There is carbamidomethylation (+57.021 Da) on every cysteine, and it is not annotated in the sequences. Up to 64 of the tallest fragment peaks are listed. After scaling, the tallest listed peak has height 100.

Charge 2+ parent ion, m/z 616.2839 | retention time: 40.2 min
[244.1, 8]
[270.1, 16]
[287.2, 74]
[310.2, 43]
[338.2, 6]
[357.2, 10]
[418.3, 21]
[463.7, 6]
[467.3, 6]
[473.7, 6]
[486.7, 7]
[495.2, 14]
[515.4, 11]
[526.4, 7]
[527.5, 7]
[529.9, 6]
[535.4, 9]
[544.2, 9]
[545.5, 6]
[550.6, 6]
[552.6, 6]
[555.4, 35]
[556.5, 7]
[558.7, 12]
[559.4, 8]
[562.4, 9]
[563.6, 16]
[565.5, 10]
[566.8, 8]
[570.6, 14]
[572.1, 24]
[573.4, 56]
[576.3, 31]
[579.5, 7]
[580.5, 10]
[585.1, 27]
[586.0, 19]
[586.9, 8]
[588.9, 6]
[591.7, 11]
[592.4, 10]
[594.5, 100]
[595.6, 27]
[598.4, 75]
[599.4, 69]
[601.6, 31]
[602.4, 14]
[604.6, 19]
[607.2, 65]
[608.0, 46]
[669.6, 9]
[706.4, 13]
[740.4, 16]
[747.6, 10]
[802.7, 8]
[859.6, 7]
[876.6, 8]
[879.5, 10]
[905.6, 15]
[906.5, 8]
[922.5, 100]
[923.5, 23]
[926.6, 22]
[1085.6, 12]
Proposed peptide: [Carbamyl]-TFREETDYK (prob. 0.50)
Observed mass: 1230.553 Da
Peaks accounted for: y2 (310.2); y4 (526.4); y8++ (544.2); precursor-H2O++ (607.2); b5 (706.4); b7 (922.5); b7 iso1 (923.5); b8 (1085.6)

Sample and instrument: Biological source: Bacillus subtilis subsp. subtilis str. 168. Sample details: strain: 168 trp+; material: cells; extract: Lys-C digest; method: LTQ Orbitrap Elite, CID. Peptides were fragmented with CID. The fragment scans are low resolution (about ±0.5 m/z).